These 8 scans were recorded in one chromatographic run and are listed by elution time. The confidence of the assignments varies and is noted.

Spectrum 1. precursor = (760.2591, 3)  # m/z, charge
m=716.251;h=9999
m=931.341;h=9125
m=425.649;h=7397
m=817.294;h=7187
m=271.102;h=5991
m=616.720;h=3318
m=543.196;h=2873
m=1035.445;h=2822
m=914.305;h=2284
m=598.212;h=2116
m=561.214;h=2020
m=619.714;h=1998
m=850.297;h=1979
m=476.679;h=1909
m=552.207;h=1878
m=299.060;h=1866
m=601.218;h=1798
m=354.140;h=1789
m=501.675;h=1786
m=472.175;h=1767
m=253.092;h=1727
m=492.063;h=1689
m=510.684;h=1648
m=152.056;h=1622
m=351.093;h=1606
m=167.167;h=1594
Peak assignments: 716.251 (y6), 931.341 (y8), 425.649 (b7++), 817.294 (y7), 271.102 (y2), 914.305 (y8-NH3), 598.212 (b5), 561.214 (b10-H3PO4++), 850.297 (b7), 601.218 (y5), 354.140 (b3), 472.175 (y4), 253.092 (y2-H2O), 510.684 (b9-H3PO4++)
ID: DTHEDHDTS(+79.97)TENTDESNHD
P(correct): 60%
Other possibilities: DTHEDHDT(+79.97)STENTDESNHD - 35%
Localization is not certain.
Protein's organism: Homo sapiens

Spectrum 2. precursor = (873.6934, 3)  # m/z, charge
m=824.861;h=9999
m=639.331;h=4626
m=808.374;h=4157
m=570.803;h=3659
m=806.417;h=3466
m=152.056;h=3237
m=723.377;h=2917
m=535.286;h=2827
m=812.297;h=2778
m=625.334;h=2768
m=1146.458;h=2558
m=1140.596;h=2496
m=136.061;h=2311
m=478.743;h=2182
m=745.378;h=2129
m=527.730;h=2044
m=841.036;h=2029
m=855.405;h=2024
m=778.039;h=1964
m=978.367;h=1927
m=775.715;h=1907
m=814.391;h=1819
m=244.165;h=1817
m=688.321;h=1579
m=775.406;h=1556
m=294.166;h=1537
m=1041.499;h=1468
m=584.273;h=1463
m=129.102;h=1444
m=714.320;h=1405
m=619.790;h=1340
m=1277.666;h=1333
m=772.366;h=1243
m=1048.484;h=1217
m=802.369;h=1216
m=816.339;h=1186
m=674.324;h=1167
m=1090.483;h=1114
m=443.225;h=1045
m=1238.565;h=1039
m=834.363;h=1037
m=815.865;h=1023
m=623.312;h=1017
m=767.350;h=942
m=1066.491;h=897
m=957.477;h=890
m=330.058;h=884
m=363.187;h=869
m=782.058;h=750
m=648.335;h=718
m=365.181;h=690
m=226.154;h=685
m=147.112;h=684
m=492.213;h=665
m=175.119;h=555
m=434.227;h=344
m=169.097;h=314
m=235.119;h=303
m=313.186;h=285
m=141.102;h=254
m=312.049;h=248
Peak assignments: 639.331 (b12-H3PO4++), 570.803 (b11-H3PO4++), 723.377 (b14-H3PO4++), 535.286 (b10-H3PO4++), 812.297 (y7), 1146.458 (y11-H3PO4), 1140.596 (b11-H3PO4), 478.743 (b9-H3PO4++), 527.730 (b9++), 841.036 (precursor-H3PO4+++), 855.405 (b16-H3PO4++), 978.367 (y9-H3PO4), 244.165 (y2), 688.321 (b12++), 294.166 (b2), 584.273 (b10++), 129.102 (y1-H2O), 714.320 (y7-H3PO4), 619.790 (b11++), 1277.666 (b12-H3PO4), 772.366 (b14++), 443.225 (b8-H3PO4++), 1238.565 (b11), 363.187 (b3-H3PO4), 226.154 (y2-H2O), 147.112 (y1), 492.213 (b8++), 434.227 (b4-H3PO4), 169.097 (PA internal), 235.119 (HP internal), 313.186 (y3-H3PO4), 141.102 (PA-CO internal)
ID: RHS(+79.97)ASNLHALAHPAPS(+79.97)PGSC(+57.02)S(+79.97)PK
P(correct): 65%
Other possibilities: RHSAS(+79.97)NLHALAHPAPS(+79.97)PGSC(+57.02)S(+79.97)PK - 20%; RHS(+79.97)ASNLHALAHPAPS(+79.97)PGS(+79.97)C(+57.02)SPK - 10%
Localization is not certain.
Protein's organism: Homo sapiens

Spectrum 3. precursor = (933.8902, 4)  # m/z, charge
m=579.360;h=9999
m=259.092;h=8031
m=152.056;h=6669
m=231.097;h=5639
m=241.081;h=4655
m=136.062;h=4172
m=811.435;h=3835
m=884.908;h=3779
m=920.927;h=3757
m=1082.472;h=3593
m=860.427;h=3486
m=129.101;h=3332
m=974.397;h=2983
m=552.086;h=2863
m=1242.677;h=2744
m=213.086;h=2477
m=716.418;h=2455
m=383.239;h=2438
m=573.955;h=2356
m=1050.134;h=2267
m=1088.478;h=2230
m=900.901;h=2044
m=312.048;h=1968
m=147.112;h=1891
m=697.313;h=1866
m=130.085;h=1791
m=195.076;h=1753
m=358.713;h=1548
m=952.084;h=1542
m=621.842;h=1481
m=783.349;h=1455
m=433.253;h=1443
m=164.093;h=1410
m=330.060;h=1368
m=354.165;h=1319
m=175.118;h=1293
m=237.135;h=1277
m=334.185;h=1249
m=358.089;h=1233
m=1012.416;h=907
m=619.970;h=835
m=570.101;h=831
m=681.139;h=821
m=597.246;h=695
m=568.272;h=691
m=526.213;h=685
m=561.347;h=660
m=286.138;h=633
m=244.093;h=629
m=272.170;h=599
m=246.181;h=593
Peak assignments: 579.360 (y5), 259.092 (b2), 231.097 (a2), 241.081 (b2-H2O), 811.435 (y15-H3PO4++), 860.427 (y15++), 129.101 (y1-H2O), 1242.677 (y11), 716.418 (y6), 383.239 (y3), 573.955 (y15+++), 1088.478 (y19++), 147.112 (y1), 130.085 (y1-NH3), 358.713 (y6++), 621.842 (y11++), 433.253 (VHPV internal), 354.165 (b3-H2O), 237.135 (VH internal), 334.185 (VHP internal), 597.246 (b6-H2O), 526.213 (b5-H2O), 286.138 (LN(+0.98)G internal), 244.093 (NE internal), 246.181 (y2)
ID: EELN(+0.98)GAMEHTNSNES(+79.97)DSSPGRS(+79.97)PMQAVHPVHVK
P(correct): 85%
Bond coverage: 9 of 32 | Protein's organism: Homo sapiens | Residues the ladder does not order: L3-E14, S15-S18, P19-S22, P23-V27, P29-V30

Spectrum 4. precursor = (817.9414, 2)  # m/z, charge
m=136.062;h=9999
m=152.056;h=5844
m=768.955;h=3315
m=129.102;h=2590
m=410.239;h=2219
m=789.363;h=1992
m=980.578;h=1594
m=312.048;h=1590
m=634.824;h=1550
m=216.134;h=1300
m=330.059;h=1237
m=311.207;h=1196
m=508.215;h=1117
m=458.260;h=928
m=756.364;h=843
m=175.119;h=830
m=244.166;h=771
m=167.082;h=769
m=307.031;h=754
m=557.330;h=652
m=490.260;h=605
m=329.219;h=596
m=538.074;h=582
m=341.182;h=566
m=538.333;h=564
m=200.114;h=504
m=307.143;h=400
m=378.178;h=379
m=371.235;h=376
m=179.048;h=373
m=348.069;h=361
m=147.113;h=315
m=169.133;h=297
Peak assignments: 768.955 (precursor-H3PO4++), 129.102 (y1-H2O), 410.239 (y4-H3PO4), 980.578 (y9-H3PO4), 216.134 (b2), 311.207 (b3-H2O), 508.215 (y4), 458.260 (b4), 244.166 (y2), 557.330 (b5), 329.219 (b3), 538.333 (y5-H3PO4), 147.113 (y1)
ID: SKLEVTEIVKPS(+79.97)PK
P(correct): 99%
Bond coverage: 7 of 13 | Protein's organism: Homo sapiens | Residues the ladder does not order: S1-K2, T6-K10, P11-S12

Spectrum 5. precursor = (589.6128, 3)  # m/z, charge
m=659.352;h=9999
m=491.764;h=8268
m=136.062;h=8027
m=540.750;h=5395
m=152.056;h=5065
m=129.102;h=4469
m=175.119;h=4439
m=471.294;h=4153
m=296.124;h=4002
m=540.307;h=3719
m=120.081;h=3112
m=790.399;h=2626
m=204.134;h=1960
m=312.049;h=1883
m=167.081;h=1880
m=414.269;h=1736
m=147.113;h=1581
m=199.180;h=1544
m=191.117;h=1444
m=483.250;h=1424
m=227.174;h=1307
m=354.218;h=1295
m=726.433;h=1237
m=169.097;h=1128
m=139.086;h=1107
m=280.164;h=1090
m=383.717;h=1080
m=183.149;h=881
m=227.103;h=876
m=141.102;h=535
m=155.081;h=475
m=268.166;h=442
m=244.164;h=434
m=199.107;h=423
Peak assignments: 659.352 (y7), 129.102 (y1-H2O), 471.294 (y5), 790.399 (y8), 204.134 (y2), 167.081 (b2-H3PO4), 414.269 (y4), 147.113 (y1), 268.166 (GPL internal)
ID: S(+79.97)PQVKPASTMGMGPLGK via the M+1 peak
P(correct): 45%
Other possibilities: SPQ(+0.98)VKPAS(+79.97)TMGMGPLGK - 35%
Protein's organism: Homo sapiens

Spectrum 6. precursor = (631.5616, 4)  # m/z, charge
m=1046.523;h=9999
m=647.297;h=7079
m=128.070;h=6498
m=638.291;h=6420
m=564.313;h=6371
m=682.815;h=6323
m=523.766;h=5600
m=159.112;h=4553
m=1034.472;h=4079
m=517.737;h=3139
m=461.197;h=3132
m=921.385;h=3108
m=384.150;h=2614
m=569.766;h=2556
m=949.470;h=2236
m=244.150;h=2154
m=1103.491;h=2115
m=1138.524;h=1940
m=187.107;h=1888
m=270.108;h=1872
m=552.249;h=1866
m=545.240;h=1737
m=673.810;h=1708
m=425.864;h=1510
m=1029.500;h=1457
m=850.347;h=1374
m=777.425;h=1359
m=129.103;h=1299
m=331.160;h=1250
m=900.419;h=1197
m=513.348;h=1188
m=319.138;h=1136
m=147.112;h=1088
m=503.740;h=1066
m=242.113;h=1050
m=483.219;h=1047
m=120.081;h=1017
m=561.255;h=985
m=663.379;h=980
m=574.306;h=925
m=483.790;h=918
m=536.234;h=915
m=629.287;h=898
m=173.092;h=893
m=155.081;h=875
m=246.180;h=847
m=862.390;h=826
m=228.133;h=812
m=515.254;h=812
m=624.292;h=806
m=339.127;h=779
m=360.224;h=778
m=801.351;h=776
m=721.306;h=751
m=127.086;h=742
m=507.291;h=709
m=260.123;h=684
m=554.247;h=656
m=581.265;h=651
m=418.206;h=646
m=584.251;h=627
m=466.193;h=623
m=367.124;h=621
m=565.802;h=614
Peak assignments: none
ID: unassigned

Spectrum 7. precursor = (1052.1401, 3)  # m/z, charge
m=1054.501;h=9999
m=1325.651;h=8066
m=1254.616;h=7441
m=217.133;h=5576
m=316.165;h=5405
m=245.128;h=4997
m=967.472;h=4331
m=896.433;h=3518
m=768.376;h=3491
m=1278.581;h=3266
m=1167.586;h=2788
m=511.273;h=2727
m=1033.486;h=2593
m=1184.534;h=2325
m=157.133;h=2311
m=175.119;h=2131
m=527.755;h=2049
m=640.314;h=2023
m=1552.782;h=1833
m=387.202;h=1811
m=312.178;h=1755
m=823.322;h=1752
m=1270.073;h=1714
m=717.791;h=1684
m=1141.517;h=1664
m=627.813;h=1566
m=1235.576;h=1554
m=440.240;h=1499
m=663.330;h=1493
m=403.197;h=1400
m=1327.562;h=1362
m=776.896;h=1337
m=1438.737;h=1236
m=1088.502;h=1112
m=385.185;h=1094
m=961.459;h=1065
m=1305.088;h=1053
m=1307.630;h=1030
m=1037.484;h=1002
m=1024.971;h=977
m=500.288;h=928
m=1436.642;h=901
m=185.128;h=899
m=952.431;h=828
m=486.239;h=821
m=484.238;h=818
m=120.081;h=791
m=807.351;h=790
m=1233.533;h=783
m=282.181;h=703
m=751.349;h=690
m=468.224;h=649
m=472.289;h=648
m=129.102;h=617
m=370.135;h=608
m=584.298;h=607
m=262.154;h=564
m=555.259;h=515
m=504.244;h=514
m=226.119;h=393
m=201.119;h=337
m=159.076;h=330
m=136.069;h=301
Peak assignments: 1054.501 (y9), 1325.651 (y12), 1254.616 (y11), 217.133 (PF-CO internal), 316.165 (PFA internal), 245.128 (PF internal), 967.472 (y8), 896.433 (y7), 768.376 (y6), 1167.586 (y10), 511.273 (y4), 1033.486 (y20-H3PO4++), 157.133 (a2), 175.119 (y1), 527.755 (y9++), 640.314 (y5), 1552.782 (y14), 312.178 (y2), 1141.517 (y22-H3PO4++), 627.813 (y11++), 440.240 (y3), 663.330 (y12++), 403.197 (PFAS internal), 776.896 (y14++), 1438.737 (y13), 961.459 (y18-H3PO4++), 1037.484 (y9-NH3), 500.288 (b5), 1436.642 (y28-H3PO4++), 185.128 (b2), 484.238 (y8++), 120.081 (F immonium), 282.181 (b3), 751.349 (y6-NH3), 472.289 (a5), 584.298 (y10++), 504.244 (PFAST internal), 159.076 (AS internal)
ID: ALPFASTSSEGSNS(+79.97)ADNIASLSAQQEAQHR
P(correct): 85%
Other possibilities: ALPFASTSSEGS(+79.97)NSADNIASLSAQQEAQHR - 15%
Localization is not certain.
Bond coverage: 17 of 29 | Protein's organism: Homo sapiens | Residues the ladder does not order: A1-L2, F4-A5, S6-D16

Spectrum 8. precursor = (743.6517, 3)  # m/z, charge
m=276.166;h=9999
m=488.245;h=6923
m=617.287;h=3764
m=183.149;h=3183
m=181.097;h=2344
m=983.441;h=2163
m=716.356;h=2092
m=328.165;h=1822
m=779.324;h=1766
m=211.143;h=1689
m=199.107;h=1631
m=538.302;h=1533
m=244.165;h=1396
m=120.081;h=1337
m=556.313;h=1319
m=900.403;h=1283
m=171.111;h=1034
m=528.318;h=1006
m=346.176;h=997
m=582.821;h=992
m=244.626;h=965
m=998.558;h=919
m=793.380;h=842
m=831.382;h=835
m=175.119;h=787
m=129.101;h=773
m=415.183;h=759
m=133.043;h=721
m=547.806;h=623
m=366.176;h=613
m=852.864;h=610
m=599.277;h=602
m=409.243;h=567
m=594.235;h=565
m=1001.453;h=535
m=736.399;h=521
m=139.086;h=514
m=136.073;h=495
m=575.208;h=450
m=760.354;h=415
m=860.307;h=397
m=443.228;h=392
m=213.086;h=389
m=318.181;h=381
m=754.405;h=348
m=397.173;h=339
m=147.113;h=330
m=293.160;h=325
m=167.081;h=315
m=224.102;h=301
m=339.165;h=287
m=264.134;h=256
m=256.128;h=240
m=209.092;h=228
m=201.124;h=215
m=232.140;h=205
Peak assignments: 276.166 (y2), 488.245 (y4), 617.287 (y5), 183.149 (a2), 181.097 (PT-H2O internal), 716.356 (y6), 328.165 (PTF-H2O internal), 211.143 (b2), 199.107 (PT internal), 538.302 (b5-H2O), 120.081 (F immonium), 556.313 (b5), 900.403 (y8-H3PO4), 171.111 (PT-CO internal), 528.318 (a5), 346.176 (PTF internal), 244.626 (y4++), 831.382 (y7), 175.119 (y1), 415.183 (PTSE internal), 133.043 (C(cam) immonium), 599.277 (y5-H2O), 409.243 (b4), 1001.453 (y9-H3PO4), 736.399 (b7-H2O), 575.208 (PTSEC(+57.02) internal), 443.228 (PTFP internal), 213.086 (PD internal), 754.405 (b7)
ID: PLPTFPTSEC(+57.02)TS(+79.97)DVEPDTR
P(correct): 95%
Bond coverage: 10 of 18 | Protein's organism: Homo sapiens | Residues the ladder does not order: P1-L2, P3-T4, P6-T7, S8-S12, P16-D17

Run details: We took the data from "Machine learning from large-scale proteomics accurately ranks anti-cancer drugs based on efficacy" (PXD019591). This sample is of Homo sapiens origin. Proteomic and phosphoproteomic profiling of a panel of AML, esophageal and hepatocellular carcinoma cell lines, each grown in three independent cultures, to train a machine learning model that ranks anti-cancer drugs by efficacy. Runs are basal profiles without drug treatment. Conditions of this sample: material: cancer cell line. Proteins were proteolysed with trypsin. The mass spectrometer was Q Exactive Plus.